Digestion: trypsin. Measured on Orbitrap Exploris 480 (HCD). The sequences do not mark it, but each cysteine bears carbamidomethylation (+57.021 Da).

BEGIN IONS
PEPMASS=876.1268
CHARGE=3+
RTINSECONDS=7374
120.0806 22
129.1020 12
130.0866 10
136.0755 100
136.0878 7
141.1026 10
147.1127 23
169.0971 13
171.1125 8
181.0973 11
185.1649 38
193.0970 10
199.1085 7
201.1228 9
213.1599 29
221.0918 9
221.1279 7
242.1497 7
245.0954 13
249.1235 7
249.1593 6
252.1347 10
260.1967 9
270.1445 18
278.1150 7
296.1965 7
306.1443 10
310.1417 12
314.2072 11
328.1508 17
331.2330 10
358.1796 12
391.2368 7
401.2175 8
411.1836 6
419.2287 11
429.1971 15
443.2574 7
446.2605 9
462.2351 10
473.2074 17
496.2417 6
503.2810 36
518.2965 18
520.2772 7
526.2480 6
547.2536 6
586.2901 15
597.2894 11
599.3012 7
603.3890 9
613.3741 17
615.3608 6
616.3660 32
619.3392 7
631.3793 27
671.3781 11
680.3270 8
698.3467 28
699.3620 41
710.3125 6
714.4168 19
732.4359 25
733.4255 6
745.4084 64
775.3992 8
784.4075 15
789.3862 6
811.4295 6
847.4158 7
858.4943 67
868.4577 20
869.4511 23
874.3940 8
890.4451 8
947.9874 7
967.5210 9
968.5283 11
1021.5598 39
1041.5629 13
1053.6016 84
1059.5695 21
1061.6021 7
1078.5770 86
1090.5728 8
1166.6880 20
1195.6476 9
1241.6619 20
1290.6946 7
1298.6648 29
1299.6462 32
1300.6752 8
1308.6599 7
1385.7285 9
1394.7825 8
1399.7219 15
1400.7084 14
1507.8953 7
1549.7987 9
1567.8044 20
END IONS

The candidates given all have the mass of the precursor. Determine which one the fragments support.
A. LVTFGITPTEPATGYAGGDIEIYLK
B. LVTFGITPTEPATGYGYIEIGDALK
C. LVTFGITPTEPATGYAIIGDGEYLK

Pick B, LVTFGITPTEPATGYGYIEIGDALK.

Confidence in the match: firm, 99%
Matched peaks: 136.08 (Y immonium), 1078.58 (y10), 858.49 (y8), 745.41 (y7), 1021.56 (y9), 185.16 (a2), 503.28 (y5), 616.37 (y6), 213.16 (b2), 1298.66 (y12), 631.38 (b6), 732.44 (b7), 147.11 (y1), 120.08 (F immonium), 1059.57 (b10), 1567.80 (y15), 714.42 (b7-H2O), 270.14 (int. PAT), 518.30 (b5), 613.37 (b6-H2O), 328.15 (int. PTE), 429.20 (int. TPTE), 1399.72 (y13), 784.41 (y15^2), 1041.56 (b10-H2O), 169.10 (int. PA), 310.14 (int. PTE-H2O), 129.10 (y1-H2O), 597.29 (int. PTEPAT), 314.21 (b3), 419.23 (int. TFGI), 181.10 (int. TP-H2O), 331.23 (y3), 130.09 (y1-NH3), 252.13 (int. PAT-H2O), 193.10 (int. GY-CO), 306.14 (int. TFG), 141.10 (int. PA-CO), 446.26 (y4), 1385.73 (b14), 221.09 (int. GY), 260.20 (y2), 1549.80 (y15-H2O), 603.39 (a6), 171.11 (int. GI), 775.40 (y15-H2O^2), 890.45 (y17-H2O^2), 221.13 (int. TF-CO), 249.12 (int. TF), 947.99 (y18^2), 278.12 (int. GYG), 199.11 (int. TP), 296.20 (b3-H2O), 547.25 (int. PATGYG), 496.24 (int. PTEPA)
Probable second peptide in the scan: SIELLNLVGIPAPEER, 2+, precursor 875.50. Ions: 201.12 (b2), 698.35 (y6), 811.43 (y7), 868.46 (y8), 967.52 (y9)